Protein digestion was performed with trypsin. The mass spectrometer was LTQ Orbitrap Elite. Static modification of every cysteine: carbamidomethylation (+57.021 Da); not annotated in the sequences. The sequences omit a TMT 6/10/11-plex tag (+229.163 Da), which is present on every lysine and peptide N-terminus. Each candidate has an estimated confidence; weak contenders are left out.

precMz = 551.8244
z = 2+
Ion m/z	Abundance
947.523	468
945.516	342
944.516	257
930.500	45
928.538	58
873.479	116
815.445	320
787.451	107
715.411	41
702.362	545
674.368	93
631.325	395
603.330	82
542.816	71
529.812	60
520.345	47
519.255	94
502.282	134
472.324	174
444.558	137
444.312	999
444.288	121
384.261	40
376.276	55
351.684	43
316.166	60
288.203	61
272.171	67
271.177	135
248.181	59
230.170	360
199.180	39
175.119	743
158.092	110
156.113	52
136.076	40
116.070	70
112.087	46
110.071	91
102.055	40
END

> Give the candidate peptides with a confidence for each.
  GTNEALLR	99%

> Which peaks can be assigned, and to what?
y1	175.119
y2	288.203
y4	472.324
y6	715.411
b3	502.282
b4	631.325
b5	702.362
b6	815.445
b7	928.538
y1-NH3	158.092
y2-NH3	271.177
y3-NH3	384.261
a4	603.330
a5	674.368
a6	787.451
precursor-H2O++	542.816
imm. E	102.055
imm. R-NH3	112.087
cleaved tag	230.170

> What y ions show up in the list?
y1, y2, y4 and y6.

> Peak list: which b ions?
b3, b4, b5, b6 and b7.